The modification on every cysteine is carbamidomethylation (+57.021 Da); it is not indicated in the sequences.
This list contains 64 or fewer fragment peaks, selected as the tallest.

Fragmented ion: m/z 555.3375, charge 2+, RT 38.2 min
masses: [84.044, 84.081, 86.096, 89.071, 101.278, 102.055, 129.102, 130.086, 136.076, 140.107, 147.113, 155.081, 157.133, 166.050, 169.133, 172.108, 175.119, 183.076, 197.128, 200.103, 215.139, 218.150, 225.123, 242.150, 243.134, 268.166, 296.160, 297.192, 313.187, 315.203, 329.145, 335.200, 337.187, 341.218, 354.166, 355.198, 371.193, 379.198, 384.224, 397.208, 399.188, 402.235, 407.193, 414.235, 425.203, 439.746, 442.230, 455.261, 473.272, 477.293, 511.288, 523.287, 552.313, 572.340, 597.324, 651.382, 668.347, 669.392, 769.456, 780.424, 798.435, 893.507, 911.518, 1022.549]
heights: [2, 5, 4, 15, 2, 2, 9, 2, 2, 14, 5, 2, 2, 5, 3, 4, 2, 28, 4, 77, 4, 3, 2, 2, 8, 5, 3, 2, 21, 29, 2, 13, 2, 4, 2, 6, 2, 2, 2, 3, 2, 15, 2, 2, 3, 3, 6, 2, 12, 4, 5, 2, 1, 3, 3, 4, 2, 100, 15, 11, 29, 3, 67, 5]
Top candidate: GVK[+56.0262]PQAK[+56.0262]AAK (low, 40%)
Measured neutral mass: 1108.660 Da
Annotated peaks: 769.456 (y7), 129.102 (a2), 84.081 (Imm-K-NH3), 147.113 (y1), 341.218 (b3), 477.293 (y8++), 218.150 (y2), 130.086 (y1-NH3), 84.044 (Imm-Q-NH3)

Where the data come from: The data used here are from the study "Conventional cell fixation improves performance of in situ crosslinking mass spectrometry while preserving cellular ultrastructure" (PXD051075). Species in the dataset: Escherichia coli and Homo sapiens. Experimental condition: strain: A549; material: cells; treatment: 4% formaldehyde fixation; dose: 1 mM labeling reagent; time: 30 min labeling; medium: Ham's F-12K with 10% FBS. Digestion of the proteins employed trypsin. The spectra come from Orbitrap Eclipse, and fragmentation was by HCD.